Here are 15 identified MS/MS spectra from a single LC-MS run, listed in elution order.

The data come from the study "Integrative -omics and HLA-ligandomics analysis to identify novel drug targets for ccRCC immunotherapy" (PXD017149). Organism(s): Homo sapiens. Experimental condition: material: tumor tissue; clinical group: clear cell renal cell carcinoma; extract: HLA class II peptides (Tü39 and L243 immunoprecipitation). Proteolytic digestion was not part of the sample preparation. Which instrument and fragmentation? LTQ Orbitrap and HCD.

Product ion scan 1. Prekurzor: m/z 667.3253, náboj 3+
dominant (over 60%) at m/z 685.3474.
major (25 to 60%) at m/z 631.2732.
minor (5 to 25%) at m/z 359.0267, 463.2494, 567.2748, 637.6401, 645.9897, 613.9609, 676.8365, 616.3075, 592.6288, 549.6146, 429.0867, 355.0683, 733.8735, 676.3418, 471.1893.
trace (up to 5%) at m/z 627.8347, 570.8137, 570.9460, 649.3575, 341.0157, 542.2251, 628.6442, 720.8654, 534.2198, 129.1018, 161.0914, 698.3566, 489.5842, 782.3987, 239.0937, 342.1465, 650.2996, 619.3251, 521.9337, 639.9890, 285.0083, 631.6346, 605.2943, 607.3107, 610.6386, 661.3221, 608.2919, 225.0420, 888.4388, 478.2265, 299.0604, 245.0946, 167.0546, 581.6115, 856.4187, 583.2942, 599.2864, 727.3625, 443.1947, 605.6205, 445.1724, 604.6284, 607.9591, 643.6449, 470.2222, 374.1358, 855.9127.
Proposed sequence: VRRGNVAGDSKNDPPM(ox)EAA, 90%
Modifications: oxidation on M16 | Precursor error: -0.0 ppm
Explained peaks: y_2 = 161.09; internal-PM(ox) = 245.09; internal-PPM(ox) = 342.15; internal-PM(ox)E = 374.14; internal-PM(ox)EA = 445.17; b_9++ = 463.25; y_5-CH4SO = 470.22; internal-PPM(ox)E = 471.19; y_5 = 534.22; internal-PPM(ox)EA = 542.23; y_6-CH4SO = 567.27; b_11++ = 570.81; b_12-NH3++ = 619.33; b_12++ = 627.83; y_6 = 631.27; precursor-CH4SO+++ = 645.99; precursor-H2O+++ = 661.32; b_13-H2O++ = 676.34; b_13-NH3++ = 676.84; b_13++ = 685.35; b_14++ = 733.87; b_15++ = 782.40; b_16++ = 855.91; b_16++ isotope = 856.42

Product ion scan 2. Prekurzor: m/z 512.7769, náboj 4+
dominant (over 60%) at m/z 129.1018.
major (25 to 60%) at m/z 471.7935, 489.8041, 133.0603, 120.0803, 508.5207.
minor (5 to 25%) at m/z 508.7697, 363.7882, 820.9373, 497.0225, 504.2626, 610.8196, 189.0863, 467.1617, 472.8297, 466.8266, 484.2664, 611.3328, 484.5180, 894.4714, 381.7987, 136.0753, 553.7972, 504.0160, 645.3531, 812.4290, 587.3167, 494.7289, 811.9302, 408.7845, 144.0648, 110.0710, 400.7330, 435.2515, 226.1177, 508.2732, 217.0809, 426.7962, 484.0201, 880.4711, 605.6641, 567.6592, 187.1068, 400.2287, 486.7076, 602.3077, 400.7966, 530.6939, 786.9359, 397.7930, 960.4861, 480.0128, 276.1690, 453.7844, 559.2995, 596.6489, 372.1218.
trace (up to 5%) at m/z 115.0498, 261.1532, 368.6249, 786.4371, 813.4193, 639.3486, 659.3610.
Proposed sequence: DTNKKQINVARLDGSFKN, 90%
Modifications: none | Precursor error: -1.2 ppm | Organism: Homo sapiens
Explained peaks: y_1-H2O = 115.05; Imm-F = 120.08; y_1 = 133.06; a_2 = 189.09; b_2 = 217.08; y_2 = 261.15; y_17++++ = 484.02; y_17++++ isotope = 484.27; y_17++++ 2nd isotope = 484.52; y_9++ = 504.26; precursor-H2O++++ = 508.27; precursor-NH3++++ = 508.52; precursor-NH3++++ isotope = 508.77; y_10++ = 553.80; b_5 = 587.32; b_16+++ = 596.65; y_11-NH3++ = 602.31; y_11++ = 610.82; y_16+++ = 611.33; b_17+++ = 639.35; y_14-H2O++ = 786.44; y_14-NH3++ = 786.94; b_15-H2O++ = 811.93; b_15-NH3++ = 812.43; b_15++ = 820.94; b_16++ = 894.47

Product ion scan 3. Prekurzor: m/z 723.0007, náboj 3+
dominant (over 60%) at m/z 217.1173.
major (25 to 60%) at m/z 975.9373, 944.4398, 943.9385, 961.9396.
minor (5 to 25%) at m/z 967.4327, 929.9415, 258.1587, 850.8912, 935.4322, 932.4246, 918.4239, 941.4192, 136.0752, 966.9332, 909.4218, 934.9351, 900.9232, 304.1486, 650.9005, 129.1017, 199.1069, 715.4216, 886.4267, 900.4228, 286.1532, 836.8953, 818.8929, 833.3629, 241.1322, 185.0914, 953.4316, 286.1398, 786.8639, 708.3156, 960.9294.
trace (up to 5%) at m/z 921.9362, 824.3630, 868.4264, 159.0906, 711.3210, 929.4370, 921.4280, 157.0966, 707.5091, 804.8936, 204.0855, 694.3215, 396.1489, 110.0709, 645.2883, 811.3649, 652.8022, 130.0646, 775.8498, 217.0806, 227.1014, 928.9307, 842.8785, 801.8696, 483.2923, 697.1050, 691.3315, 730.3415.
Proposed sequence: WVPERAESRAM(ox)ENQYSPT, 90%
Modifications: oxidation on M11 | Precursor error: +0.1 ppm | Organism: Homo sapiens
Explained peaks: Imm-Y = 136.08; internal-SP-CO = 157.10; Imm-W = 159.09; internal-SP = 185.09; y_2-H2O = 199.11; internal-ES = 217.08; y_2 = 217.12; internal-PE = 227.10; a_2 = 258.16; y_3-H2O = 286.14; b_2 = 286.15; y_3 = 304.15; b_13++ = 786.86; b_14++ = 850.89; b_7 = 868.43; y_16-CH4SO++ = 909.42; b_15++ = 932.42; y_16++ = 941.42; b_16-H2O++ = 966.93; b_16-NH3++ = 967.43; b_16++ = 975.94

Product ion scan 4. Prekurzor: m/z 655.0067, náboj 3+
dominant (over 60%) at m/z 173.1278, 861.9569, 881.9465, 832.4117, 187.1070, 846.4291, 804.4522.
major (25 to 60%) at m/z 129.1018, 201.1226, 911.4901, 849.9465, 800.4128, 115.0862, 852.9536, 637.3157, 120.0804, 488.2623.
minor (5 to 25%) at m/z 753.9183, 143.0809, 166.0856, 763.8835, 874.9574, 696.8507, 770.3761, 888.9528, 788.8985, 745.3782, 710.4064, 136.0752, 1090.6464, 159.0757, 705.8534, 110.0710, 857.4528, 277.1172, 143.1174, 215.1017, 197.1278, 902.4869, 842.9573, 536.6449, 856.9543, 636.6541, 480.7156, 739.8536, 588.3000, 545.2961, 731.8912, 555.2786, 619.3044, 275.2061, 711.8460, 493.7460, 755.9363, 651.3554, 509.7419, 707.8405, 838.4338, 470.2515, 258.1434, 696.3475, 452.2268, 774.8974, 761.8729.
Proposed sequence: SIVHRYM(ox)TITSERSVPA, 90%
Modifications: oxidation on M7 | Precursor error: -0.5 ppm | Organism: Homo sapiens
Explained peaks: Imm-H = 110.07; Imm-Y = 136.08; a_2 = 173.13; y_2 = 187.11; b_2 = 201.12; b_7++ = 452.23; b_8-H2O++ = 493.75; y_14+++ = 555.28; y_15+++ = 588.30; y_7 = 745.38; y_13++ = 763.88; y_14-CH4SO++ = 800.41; y_14++ = 832.41; y_8 = 846.43; y_15-CH4SO++ = 849.95; y_15++ = 881.95; b_15++ = 888.95

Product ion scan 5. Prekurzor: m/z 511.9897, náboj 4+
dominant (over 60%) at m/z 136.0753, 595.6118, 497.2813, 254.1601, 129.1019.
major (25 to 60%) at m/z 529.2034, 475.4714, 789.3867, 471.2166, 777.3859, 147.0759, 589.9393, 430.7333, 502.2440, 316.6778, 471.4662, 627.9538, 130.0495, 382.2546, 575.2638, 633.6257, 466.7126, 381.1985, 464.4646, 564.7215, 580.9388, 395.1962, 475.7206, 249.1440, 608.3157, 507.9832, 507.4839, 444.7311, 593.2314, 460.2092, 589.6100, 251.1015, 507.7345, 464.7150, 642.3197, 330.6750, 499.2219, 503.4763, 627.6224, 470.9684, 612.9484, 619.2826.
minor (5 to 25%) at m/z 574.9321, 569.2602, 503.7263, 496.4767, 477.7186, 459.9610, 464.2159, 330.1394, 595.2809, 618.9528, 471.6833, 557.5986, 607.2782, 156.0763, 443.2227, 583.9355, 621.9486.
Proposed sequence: EYGTSCDKTTAVEYNKVH, 90%
Modifications: none | Precursor error: +4.4 ppm
Explained peaks: Imm-Y = 136.08; y_1 = 156.08; y_4++ = 249.14; y_5++ = 330.68; y_6++ = 395.20; y_7++ = 444.73; y_4 = 497.28; precursor-H2O++++ = 507.48; precursor-NH3++++ = 507.73; precursor-NH3++++ isotope = 507.98; y_6 = 789.39

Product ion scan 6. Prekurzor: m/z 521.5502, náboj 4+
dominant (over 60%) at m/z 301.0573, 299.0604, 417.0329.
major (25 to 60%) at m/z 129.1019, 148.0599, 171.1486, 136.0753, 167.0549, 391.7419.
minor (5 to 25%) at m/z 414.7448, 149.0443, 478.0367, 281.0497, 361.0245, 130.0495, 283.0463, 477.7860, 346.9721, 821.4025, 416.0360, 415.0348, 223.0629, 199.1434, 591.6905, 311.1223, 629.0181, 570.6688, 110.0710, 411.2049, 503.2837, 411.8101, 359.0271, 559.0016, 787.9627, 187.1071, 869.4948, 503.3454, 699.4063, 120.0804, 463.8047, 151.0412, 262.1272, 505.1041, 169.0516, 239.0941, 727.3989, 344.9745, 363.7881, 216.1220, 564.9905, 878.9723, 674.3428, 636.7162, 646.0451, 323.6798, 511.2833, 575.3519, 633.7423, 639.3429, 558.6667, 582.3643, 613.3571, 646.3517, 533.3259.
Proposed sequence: VVKEITIHTKLPAKDVYE, 90%
Modifications: none | Precursor error: -0.4 ppm | Organism: Homo sapiens
Explained peaks: Imm-H = 110.07; y_1-H2O = 130.05; Imm-Y = 136.08; y_1 = 148.06; a_2 = 171.15; b_2 = 199.14; y_2 = 311.12; y_7++ = 411.20; internal-PAKDV = 511.28; b_15+++ = 558.67; b_15+++ isotope = 559.00; b_10++ = 575.35; b_16+++ = 591.69; y_16+++ = 629.02; b_17+++ = 646.05; y_7 = 821.40; y_15++ = 878.97

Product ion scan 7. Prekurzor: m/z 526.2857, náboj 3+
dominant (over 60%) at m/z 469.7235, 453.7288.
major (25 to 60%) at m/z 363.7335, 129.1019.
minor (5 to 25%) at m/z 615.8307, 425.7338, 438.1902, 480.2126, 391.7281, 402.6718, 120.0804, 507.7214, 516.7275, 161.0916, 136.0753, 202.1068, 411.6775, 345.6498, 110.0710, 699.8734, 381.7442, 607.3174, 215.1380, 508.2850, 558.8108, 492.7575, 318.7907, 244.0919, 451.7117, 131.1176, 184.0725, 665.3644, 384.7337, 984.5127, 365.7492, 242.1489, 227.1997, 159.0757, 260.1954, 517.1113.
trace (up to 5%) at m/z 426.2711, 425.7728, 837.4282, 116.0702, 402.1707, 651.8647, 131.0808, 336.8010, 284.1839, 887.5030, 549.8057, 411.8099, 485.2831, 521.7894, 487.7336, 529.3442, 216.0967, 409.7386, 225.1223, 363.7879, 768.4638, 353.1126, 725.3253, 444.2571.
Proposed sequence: KRNFILDQTNVSAA, 90%
Modifications: none | Precursor error: -1.0 ppm | Organism: Homo sapiens
Explained peaks: Imm-F = 120.08; y_2 = 161.09; b_7++ = 444.26; b_8++ = 508.29; b_9-H2O++ = 549.81; b_9++ = 558.81; b_10-NH3++ = 607.32; b_10++ = 615.83; b_11++ = 665.36; b_12-H2O++ = 699.87; b_7 = 887.50

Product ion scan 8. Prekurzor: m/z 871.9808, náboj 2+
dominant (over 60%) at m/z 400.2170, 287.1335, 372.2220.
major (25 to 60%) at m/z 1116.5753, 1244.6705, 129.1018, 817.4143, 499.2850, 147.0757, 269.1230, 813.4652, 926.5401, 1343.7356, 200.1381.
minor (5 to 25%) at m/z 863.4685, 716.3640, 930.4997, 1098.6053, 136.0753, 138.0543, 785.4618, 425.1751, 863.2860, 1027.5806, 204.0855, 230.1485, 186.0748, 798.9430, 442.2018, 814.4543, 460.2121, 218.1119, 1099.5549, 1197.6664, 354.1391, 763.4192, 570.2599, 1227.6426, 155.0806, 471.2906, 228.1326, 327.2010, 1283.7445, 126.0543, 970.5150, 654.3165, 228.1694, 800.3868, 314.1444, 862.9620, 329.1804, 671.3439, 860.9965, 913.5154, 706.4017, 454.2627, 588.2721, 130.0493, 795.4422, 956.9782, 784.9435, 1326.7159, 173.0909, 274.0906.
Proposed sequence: ATNIVKWITKQQNAQ, 99%
Modifications: none | Precursor error: -0.3 ppm | Organism: Homo sapiens
Explained peaks: y_1-NH3 = 130.05; y_1 = 147.08; b_2-H2O = 155.08; b_2 = 173.09; internal-NI-CO = 200.14; y_2 = 218.11; internal-NI = 228.13; internal-VK = 228.17; internal-TK = 230.15; b_3-H2O = 269.12; b_3 = 287.13; y_3-H2O = 314.14; internal-NIV = 327.20; internal-TNI = 329.18; a_4 = 372.22; b_4 = 400.22; y_4-H2O = 442.20; y_4 = 460.21; a_5 = 471.29; b_5 = 499.29; y_5 = 588.27; b_12++ = 706.40; y_6 = 716.36; b_13++ = 763.42; a_7 = 785.46; b_7-H2O = 795.44; b_14++ = 798.94; y_7-NH3 = 800.39; b_7 = 813.47; y_7 = 817.41; precursor-H2O++ = 862.96; precursor-NH3++ = 863.47; b_8 = 926.54; y_8 = 930.50; b_9 = 1027.58; y_9-NH3 = 1099.55; y_9 = 1116.58; y_10-NH3 = 1227.64; y_10 = 1244.67; b_11 = 1283.74; y_11-NH3 = 1326.72; y_11 = 1343.74

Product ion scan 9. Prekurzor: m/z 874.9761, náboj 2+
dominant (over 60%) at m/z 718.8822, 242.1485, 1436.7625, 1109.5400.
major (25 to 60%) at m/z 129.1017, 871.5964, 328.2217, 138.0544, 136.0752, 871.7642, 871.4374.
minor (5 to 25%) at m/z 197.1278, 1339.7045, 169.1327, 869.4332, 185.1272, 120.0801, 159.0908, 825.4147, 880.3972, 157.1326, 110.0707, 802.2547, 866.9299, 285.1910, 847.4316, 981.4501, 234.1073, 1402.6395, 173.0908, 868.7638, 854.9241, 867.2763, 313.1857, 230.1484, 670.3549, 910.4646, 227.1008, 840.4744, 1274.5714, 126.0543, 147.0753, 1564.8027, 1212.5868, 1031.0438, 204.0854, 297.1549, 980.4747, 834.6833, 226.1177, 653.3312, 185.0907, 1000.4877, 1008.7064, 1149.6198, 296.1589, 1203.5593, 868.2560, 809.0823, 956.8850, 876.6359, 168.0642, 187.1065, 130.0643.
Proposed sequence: AIGAPPTATEGPETKPVL, 90%
Modifications: none | Precursor error: +1.2 ppm | Organism: Homo sapiens
Explained peaks: a_2 = 157.13; b_2 = 185.13; internal-GAP = 226.12; b_3 = 242.15; a_4 = 285.19; internal-PPT = 296.16; b_4 = 313.19; y_3 = 328.22; y_13++ = 670.35; y_14++ = 718.88; y_8 = 840.47; y_13 = 1339.70; y_14 = 1436.76; y_16 = 1564.80

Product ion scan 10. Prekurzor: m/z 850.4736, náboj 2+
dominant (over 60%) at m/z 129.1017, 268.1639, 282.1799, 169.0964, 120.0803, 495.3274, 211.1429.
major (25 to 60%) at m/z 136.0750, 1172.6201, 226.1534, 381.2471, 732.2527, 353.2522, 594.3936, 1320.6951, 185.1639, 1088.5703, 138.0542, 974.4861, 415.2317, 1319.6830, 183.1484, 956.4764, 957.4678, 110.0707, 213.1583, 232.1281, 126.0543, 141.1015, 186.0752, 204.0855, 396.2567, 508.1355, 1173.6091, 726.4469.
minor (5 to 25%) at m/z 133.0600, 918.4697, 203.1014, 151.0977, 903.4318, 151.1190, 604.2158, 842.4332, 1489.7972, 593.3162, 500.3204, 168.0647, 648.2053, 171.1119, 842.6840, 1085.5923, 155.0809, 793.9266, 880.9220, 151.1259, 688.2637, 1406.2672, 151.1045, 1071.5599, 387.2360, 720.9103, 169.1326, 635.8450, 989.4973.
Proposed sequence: IPAVFSGNTSPKVAVVN, 99%
Modifications: none | Precursor error: +1.3 ppm | Organism: Homo sapiens
Explained peaks: Imm-F = 120.08; y_1 = 133.06; a_2 = 183.15; b_2 = 211.14; y_2 = 232.13; internal-PAV = 268.16; b_3 = 282.18; a_4 = 353.25; b_4 = 381.25; internal-PKVA = 396.26; internal-PAVF = 415.23; internal-PKVAV = 495.33; internal-PKVAVV = 594.39; y_7 = 726.45; y_16++ = 793.93; b_10-H2O = 956.48; b_10-NH3 = 957.47; b_10 = 974.49; y_11 = 1085.59; y_12 = 1172.62; y_13 = 1319.68; y_13 isotope = 1320.70; y_15 = 1489.80

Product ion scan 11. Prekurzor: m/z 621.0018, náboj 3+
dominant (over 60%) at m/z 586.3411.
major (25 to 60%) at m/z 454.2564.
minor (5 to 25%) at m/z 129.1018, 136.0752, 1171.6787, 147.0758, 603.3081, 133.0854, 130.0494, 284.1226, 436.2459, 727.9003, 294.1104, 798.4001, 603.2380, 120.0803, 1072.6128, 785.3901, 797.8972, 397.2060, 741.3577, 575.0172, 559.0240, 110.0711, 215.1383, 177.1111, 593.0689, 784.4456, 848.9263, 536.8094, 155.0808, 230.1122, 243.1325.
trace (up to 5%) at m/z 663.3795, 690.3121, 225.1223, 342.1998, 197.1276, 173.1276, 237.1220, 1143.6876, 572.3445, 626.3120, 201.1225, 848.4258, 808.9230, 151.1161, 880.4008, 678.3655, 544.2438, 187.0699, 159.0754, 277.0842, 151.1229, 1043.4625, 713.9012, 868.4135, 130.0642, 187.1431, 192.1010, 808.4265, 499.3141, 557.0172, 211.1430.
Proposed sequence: KIGRFVIEEVPGELM(ox)Q, 90%
Modifications: oxidation on M15 | Precursor error: +1.1 ppm
Explained peaks: Imm-F = 120.08; y_1-NH3 = 130.05; y_1 = 147.08; y_2-CH4SO = 230.11; y_2-NH3 = 277.08; internal-PGE = 284.12; y_2 = 294.11; internal-VIE = 342.20; internal-PGEL = 397.21; b_9++ = 536.81; internal-PGELM(ox) = 544.24; b_10++ = 586.34; y_6-CH4SO = 626.31; b_12++ = 663.38; y_6 = 690.31; b_13++ = 727.90; b_14++ = 784.45; b_9 = 1072.61; a_10 = 1143.69; b_10 = 1171.68

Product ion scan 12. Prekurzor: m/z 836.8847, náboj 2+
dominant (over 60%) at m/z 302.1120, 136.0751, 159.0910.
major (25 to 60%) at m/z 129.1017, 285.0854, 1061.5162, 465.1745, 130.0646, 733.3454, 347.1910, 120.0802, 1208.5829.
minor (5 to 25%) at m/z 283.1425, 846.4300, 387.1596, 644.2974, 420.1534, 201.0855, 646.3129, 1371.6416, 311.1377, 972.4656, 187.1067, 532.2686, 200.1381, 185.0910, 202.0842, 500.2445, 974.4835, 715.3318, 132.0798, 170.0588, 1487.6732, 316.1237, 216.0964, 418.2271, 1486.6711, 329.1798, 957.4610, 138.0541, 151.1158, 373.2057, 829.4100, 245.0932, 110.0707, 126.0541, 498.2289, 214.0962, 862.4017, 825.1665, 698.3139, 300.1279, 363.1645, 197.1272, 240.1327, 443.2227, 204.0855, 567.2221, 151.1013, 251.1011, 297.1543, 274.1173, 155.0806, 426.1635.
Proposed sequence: WDYFSQLSNNAKEA, 99%
Modifications: none | Precursor error: +1.2 ppm | Organism: Homo sapiens
Explained peaks: Imm-F = 120.08; Imm-Y = 136.08; Imm-W = 159.09; internal-AK = 200.14; y_2-H2O = 201.09; internal-SQ = 216.10; a_2 = 274.12; internal-YF-CO = 283.14; internal-NNA = 300.13; b_2 = 302.11; internal-YF = 311.14; internal-SNN = 316.12; y_3-H2O = 329.18; y_3 = 347.19; internal-FSQ = 363.16; internal-SNNA = 387.16; y_4 = 418.23; internal-DYF = 426.16; internal-QLSN = 443.22; b_3 = 465.17; y_5 = 532.27; y_6 = 646.31; y_7-H2O = 715.33; y_7 = 733.35; y_8 = 846.43; y_9-NH3 = 957.46; y_9 = 974.48; y_10 = 1061.52; y_11 = 1208.58; y_12 = 1371.64; y_13 = 1486.67; y_13 isotope = 1487.67

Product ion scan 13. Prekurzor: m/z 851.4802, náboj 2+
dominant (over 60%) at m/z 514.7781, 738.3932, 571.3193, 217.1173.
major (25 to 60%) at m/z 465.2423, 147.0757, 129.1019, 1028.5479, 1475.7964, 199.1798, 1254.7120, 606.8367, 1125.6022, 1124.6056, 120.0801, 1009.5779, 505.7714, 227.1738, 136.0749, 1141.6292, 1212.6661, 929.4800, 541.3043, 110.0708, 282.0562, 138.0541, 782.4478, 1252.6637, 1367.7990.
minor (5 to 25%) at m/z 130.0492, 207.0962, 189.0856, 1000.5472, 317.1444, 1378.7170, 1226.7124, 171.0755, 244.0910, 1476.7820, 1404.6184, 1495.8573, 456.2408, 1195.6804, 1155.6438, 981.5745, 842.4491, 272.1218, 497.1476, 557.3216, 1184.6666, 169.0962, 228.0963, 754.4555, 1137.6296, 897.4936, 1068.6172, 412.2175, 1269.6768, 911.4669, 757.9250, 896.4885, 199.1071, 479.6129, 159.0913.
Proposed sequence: LLPPYRQSISVLAGST, 90%
Modifications: none | Precursor error: -0.2 ppm | Organism: Homo sapiens
Explained peaks: Imm-Y = 136.07; y_2-H2O = 189.09; a_2 = 199.18; y_2 = 207.10; b_2 = 227.17; y_4-H2O = 317.14; y_14++ = 738.39; b_9 = 1068.62; b_10-H2O = 1137.63; b_10 = 1155.64; a_11 = 1226.71; b_11 = 1254.71; b_12 = 1367.80; y_13 = 1378.72; b_14 = 1495.86

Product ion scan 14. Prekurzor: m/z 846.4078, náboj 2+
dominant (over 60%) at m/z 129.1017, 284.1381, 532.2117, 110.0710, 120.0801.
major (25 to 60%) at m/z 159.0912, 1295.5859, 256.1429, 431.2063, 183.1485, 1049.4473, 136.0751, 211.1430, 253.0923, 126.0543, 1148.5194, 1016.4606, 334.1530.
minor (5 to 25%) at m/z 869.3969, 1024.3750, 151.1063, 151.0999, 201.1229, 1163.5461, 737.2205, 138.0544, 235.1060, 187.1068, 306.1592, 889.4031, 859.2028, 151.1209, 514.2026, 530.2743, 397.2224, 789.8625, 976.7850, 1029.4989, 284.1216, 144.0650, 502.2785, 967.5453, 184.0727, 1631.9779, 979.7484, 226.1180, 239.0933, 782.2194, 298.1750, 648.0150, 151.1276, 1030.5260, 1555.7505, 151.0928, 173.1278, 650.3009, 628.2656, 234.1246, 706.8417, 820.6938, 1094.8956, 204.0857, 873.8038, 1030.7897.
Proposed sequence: IPWFVSDTTIHDFN, 99%
Modifications: none | Precursor error: +1.1 ppm | Organism: Homo sapiens
Explained peaks: Imm-H = 110.07; Imm-F = 120.08; Imm-W = 159.09; a_2 = 183.15; b_2 = 211.14; b_3 = 397.22; internal-PWF = 431.21; y_4-H2O = 514.20; internal-PWFV = 530.27; y_4 = 532.21; y_5-NH3 = 628.27; b_12++ = 706.84; y_13++ = 789.86; b_9-H2O = 1029.50; y_9 = 1049.45; y_10 = 1148.52; y_11 = 1295.59

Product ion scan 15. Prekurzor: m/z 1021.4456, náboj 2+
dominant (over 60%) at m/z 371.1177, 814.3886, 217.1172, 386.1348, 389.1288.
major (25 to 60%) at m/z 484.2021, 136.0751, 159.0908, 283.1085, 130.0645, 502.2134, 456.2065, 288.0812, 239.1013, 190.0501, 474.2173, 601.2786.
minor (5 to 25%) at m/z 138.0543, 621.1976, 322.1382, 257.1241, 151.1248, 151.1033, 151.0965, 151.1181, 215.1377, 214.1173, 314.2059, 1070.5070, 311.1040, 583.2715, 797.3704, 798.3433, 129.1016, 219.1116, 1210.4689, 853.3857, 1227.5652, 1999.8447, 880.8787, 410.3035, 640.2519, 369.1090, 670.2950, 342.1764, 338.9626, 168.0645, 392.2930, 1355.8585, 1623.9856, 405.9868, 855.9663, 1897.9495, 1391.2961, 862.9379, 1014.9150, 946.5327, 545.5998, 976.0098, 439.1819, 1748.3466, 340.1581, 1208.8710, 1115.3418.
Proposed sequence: DGDTIVNVQQIDDGWM(ox)YG, 90%
Modifications: oxidation on M16 | Precursor error: +1.5 ppm | Organism: Homo sapiens
Explained peaks: Imm-Y = 136.08; Imm-W = 159.09; internal-VN = 214.12; internal-TI = 215.14; y_2 = 239.10; internal-QQ = 257.12; internal-M(ox)Y-CO = 283.11; b_3 = 288.08; internal-M(ox)Y = 311.10; internal-TIV = 314.21; y_3-CH4SO = 322.14; internal-NVQ = 342.18; b_4-H2O = 371.12; y_3 = 386.13; b_4 = 389.13; a_5 = 474.22; b_5-H2O = 484.20; b_5 = 502.21; b_6-H2O = 583.27; b_6 = 601.28; b_8-NH3 = 797.37; b_8 = 814.39; b_10 = 1070.51; y_10-H2O = 1210.47